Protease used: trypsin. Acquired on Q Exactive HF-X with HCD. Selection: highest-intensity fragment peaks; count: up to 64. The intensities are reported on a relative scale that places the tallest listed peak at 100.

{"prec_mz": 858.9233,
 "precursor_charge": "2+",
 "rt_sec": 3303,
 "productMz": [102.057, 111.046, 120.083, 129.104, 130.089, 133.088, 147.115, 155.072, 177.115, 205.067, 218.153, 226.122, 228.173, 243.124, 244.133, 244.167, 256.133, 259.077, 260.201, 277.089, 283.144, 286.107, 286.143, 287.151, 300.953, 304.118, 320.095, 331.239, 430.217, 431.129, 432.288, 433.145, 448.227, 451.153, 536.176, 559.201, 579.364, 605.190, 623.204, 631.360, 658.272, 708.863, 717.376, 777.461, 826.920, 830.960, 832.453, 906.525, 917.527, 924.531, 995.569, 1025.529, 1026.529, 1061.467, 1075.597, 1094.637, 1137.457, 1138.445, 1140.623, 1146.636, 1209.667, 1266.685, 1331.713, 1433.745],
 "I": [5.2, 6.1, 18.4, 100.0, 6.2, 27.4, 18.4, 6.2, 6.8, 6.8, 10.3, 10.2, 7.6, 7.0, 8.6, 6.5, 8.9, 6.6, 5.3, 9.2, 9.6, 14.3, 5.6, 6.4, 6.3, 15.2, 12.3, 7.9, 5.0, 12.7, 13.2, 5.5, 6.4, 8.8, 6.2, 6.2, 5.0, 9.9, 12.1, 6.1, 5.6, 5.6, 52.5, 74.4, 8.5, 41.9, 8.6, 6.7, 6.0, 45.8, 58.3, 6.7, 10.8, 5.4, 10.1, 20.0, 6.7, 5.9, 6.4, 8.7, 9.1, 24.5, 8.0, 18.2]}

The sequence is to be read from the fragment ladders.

The 2+ precursor at m/z 858.9233 corresponds to a neutral mass of 1715.832 Da.

We read the y series from the C-terminus, starting from water plus a proton (19.018):
y1 147.115: +128.097 = K
y2 218.153: +71.038 = A
y3 331.239: +113.086 = L/I
y4 432.288: +101.049 = T
y? 777.461: +345.173 = an unread stretch
y? 924.531: +147.070 = F
y? 995.569: +71.038 = A
y? 1094.637: +99.068 = V
y? 1209.667: +115.030 = D
y? 1266.685: +57.018 = G
Subtracting the last y ion from MH+: 450.15 = an unread stretch

b ladder as read from the N-terminus, with a proton (1.007) as the base:
b? 304.118: +303.111 = an unread stretch
b? 451.153: +147.035 = M(+15.99)
b? 623.204: +172.051 = maybe D + G; order not shown

That gives [303.111 Da]M[Oxidation]GDVAF[345.173 Da]TLAK; these steps do not settle the rest. Any L could be I.

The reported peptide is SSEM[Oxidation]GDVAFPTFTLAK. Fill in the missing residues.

- SSE: calculated 303.107, observed 303.111
- PTF: calculated 345.169, observed 345.173
Total: 1715.808 Da calculated, 1715.832 Da from the precursor.

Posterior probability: 99%
Matched peaks: immonium E at 102.057 | immonium F at 120.083 | y1-H2O at 129.104 | y1-NH3 at 130.089 | y1 at 147.115 | int M[Oxidation]G at 205.067 | y2 at 218.153 | int EM[Oxidation]-H2O at 259.077 | int EM[Oxidation] at 277.089 | b3-H2O at 286.107 | int DVA at 286.143 | b3 at 304.118 | int M[Oxidation]GD at 320.095 | y3 at 331.239 | y4 at 432.288 | b4-H2O at 433.145 | b4 at 451.153 | b6-H2O at 605.190 | b6 at 623.204 | b7-CH4SO at 658.272 | y7 at 777.461 | prec-CH4SO^2 at 826.920 | y8-H2O at 906.525 | y8 at 924.531 | y9 at 995.569 | y10 at 1094.637 | y11 at 1209.667 | y12 at 1266.685
Likely interfering peptide: ATTINAASAGALITSMPK, 2+, precursor 859.47. Ions: y2 at 244.167 | y9 at 917.527 | y11 at 1075.597 | y12 at 1146.636 | y14 at 1331.713